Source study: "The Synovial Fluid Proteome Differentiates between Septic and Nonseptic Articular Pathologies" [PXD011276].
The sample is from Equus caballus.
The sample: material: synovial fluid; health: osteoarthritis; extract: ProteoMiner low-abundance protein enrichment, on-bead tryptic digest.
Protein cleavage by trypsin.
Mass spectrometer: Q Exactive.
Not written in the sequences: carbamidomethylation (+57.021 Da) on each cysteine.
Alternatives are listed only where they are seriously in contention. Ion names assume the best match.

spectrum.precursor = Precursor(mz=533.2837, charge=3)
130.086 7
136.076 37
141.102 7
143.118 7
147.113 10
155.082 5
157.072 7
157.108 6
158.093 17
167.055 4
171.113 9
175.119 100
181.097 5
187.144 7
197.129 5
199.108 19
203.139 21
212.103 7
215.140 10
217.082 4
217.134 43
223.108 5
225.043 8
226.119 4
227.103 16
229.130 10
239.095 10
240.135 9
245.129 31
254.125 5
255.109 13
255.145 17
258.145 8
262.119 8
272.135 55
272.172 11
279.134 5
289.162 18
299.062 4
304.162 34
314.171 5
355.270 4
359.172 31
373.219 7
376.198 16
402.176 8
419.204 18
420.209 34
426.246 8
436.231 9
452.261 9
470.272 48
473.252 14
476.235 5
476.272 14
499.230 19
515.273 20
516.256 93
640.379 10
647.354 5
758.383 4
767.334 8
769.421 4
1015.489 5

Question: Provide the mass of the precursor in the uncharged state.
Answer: 1596.829 Da; that is (m/z − 1.00728) times 3.

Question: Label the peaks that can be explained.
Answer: 175.119 -> y1 +R, 272.172 -> y2 +P, 373.219 -> y3 +T, 470.272 -> y4 +P, 640.379 -> y6 +GI, 769.421 -> y7 +E, 355.270 -> b3 +KLI, 758.383 -> b6 +DCQ, 1015.489 -> b9 +AEG, 157.108 -> y1-18, 158.093 -> y1-17, 255.145 -> y2-17, 452.261 -> y4-18

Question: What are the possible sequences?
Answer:
1. KLIDCQAEGIPTPR (99%)

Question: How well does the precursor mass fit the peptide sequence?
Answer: The error is -0.1 ppm, given a calculated m/z of 533.2837.